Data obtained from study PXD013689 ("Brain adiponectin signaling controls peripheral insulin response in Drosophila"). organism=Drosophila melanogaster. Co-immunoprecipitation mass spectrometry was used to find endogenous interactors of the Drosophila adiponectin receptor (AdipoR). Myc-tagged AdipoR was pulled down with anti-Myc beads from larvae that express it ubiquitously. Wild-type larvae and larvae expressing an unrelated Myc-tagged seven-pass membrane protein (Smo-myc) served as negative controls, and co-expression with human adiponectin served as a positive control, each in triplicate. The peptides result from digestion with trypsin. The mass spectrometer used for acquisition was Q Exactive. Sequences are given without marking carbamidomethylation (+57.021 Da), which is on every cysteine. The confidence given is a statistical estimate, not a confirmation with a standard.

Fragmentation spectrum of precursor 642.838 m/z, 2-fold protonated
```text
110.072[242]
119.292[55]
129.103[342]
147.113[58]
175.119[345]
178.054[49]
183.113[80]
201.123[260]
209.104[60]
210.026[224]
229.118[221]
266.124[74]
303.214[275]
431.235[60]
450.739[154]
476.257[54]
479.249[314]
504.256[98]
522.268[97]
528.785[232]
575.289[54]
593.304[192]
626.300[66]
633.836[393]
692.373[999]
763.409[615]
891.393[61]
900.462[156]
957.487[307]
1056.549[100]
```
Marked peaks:
- 175.12: y1
- 303.21: y2
- 692.37: y5
- 763.41: y6
- 900.46: y7
- 450.74: y7 2+
- 957.49: y8
- 479.25: y8 2+
- 1056.55: y9
- 528.79: y9 2+
- 229.12: b2
- 522.27: b5
- 593.30: b6
- 504.26: b5-H2O
- 575.29: b6-H2O
- 201.12: a2
- 633.84: prec-H2O 2+
- 209.10: internal-HA
- 266.12: internal-GHA
- 110.07: imm. H
First choice: EVVGHAPYEKR, probability 99%
Modified residues: none; Calculated mass: 1283.6622 Da; Matched intensity: 83%; Bond coverage: 7 of 10; Source protein: Large ribosomal subunit protein eL36 (RpL36, P49630); Location: 56-66; Protein's organism: Drosophila melanogaster; Observed mass: 1283.661 Da; Residues the ladder does not order: E1-V2, P7-E9